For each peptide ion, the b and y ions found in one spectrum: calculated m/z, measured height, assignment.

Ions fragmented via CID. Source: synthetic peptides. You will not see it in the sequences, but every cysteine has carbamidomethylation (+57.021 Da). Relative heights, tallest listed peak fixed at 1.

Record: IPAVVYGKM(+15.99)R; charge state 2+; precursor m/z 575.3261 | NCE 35
175.12;0.04 y1
211.14;0.05 b2
282.18;0.07 b3
322.15;0.03 y2
381.25;0.15 b4
385.20;0.05 y6++
414.75;0.02 b8++
434.74;0.08 y7++
450.25;0.07 y3
470.26;0.15 y8++
480.32;0.13 b5
488.27;0.04 b9++
507.27;0.25 y4
518.78;1.00 y9++
643.38;0.07 b6
670.33;0.42 y5
700.40;0.02 b7
769.40;0.42 y6
828.50;0.05 b8
868.47;0.14 y7
939.51;0.18 y8
975.53;0.06 b9
1036.56;0.02 y9

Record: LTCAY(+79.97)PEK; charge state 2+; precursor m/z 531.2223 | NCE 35
215.14;0.17 b2
373.21;0.21 y3
375.17;0.05 b3
424.16;1.00 y6++
446.21;0.05 b4
474.68;0.31 y7++
616.24;0.20 y4
687.27;0.33 y5
689.24;0.14 b5
847.31;0.65 y6
915.33;0.05 b7
948.35;0.08 y7

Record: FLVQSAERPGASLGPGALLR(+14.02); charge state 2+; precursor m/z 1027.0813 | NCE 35
360.23;0.02 b3
415.30;0.02 y3
486.34;0.04 y4
488.29;0.02 b4
543.36;0.01 y5
561.84;0.04 y12++
575.32;0.03 b5
622.33;0.01 b12++
640.41;0.66 y6
646.36;0.03 b6
678.87;0.01 b13++
697.44;0.18 y7
704.41;0.05 y14++
707.38;0.02 b14++
739.93;0.08 y15++
755.90;0.01 b15++
775.40;0.06 b7
783.44;0.06 y16++
784.41;0.06 b16++
810.52;0.09 y8
819.93;0.05 b17++
847.47;0.03 y17++
876.48;0.06 b18++
897.55;0.21 y9
931.50;0.50 b8
933.02;0.20 b19++
953.55;0.04 y19++
968.59;0.06 y10
1085.57;0.01 b10
1122.66;1.00 y12
1156.61;0.11 b11
1243.64;0.07 b12
1278.76;0.02 y13
1356.73;0.16 b13
1413.75;0.14 b14
1510.80;0.02 b15
1567.82;0.02 b16
1638.86;0.06 b17
1751.94;0.05 b18
1865.03;0.27 b19

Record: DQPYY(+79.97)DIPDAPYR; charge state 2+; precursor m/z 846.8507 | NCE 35
435.24;0.06 y3
504.21;0.03 b4
506.27;0.06 y4
621.30;0.01 y5
676.78;0.01 y10++
718.35;0.42 y6
725.31;1.00 y11++
747.24;0.10 b5
789.34;0.03 y12++
831.44;0.06 y7
862.27;0.02 b6
946.46;0.06 y8
975.35;0.27 b7
1187.43;0.02 b9
1189.49;0.03 y9
1258.47;0.05 b10
1449.61;0.07 y11
1518.58;0.01 b12

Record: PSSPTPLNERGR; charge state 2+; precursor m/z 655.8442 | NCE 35
232.14;0.26 y2
272.12;0.12 b3
369.18;0.06 b4
388.24;0.65 y3
421.24;0.35 y7++
470.22;0.09 b5
471.76;0.09 y8++
517.28;0.12 y4
520.29;0.94 y9++
540.28;0.09 b10++
563.80;1.00 y10++
567.28;0.03 b6
568.79;0.12 b11++
607.32;0.41 y11++
631.33;0.38 y5
680.36;0.06 b7
744.41;0.03 y6
794.40;0.06 b8
841.46;0.47 y7
923.45;0.29 b9
942.51;0.06 y8
1039.56;0.15 y9
1079.55;0.15 b10
1136.57;0.12 b11

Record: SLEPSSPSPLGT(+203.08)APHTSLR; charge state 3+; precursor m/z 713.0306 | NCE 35
330.17;0.07 b3
571.79;0.01 y9++
601.28;0.03 b6
628.34;0.03 y10++
676.86;0.04 y11++
698.34;0.02 b7
768.90;0.25 y13++
812.42;0.04 y14++
855.94;0.03 y15++
882.42;0.01 b9
904.46;1.00 y16++
968.98;0.13 y17++

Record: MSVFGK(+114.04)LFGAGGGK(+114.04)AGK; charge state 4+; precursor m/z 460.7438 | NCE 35
147.11;0.02 y1
173.11;0.06 y4+++
204.13;0.06 y2
211.12;0.01 y6+++
219.08;0.13 b2
230.13;0.03 y7+++
259.16;0.03 y4++
272.82;0.01 y9+++
275.17;0.14 y3
287.67;0.07 y5++
316.18;0.13 y6++
318.15;0.12 b3
321.84;0.10 y10+++
344.69;0.34 y7++
359.53;0.16 y11+++
380.21;0.10 y8++
382.69;0.11 b6++
408.72;0.70 y9++
439.23;0.21 b7++
440.25;0.15 y12+++
465.22;0.03 b4
482.25;1.00 y10++
508.28;0.48 y14+++
512.77;0.11 b8++
517.31;0.07 y4
522.24;0.09 b5
538.80;0.34 y11++
541.28;0.59 b9++
546.28;0.07 b15+++
565.29;0.07 b16+++
570.31;0.83 y16+++
574.33;0.15 y5
576.80;0.26 b10++
605.31;0.04 b11++
631.35;0.10 y6
633.82;0.07 b12++
659.86;0.07 y12++
662.33;0.03 b13++
688.37;0.25 y7
759.41;0.02 y8
761.91;0.33 y14++
764.38;0.08 b6
816.43;0.04 y9
877.46;0.04 b7

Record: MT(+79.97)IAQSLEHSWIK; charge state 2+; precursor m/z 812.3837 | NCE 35
260.20;0.16 y2
313.06;0.07 b2
446.28;0.14 y3
456.75;0.16 y7++
497.18;0.03 b4
533.31;0.24 y4
564.30;0.11 y9++
589.75;0.01 b10++
599.81;0.11 y10++
625.24;0.07 b5
656.36;1.00 y11++
670.37;0.44 y5
712.27;0.70 b6
739.33;0.07 b12++
746.86;0.11 y12++
799.41;0.61 y6
912.49;0.17 y7
954.40;0.02 b8
999.53;0.39 y8
1127.58;0.31 y9
1178.49;0.13 b10
1198.62;0.30 y10
1311.71;0.05 y11
1364.57;0.07 b11
1477.65;0.15 b12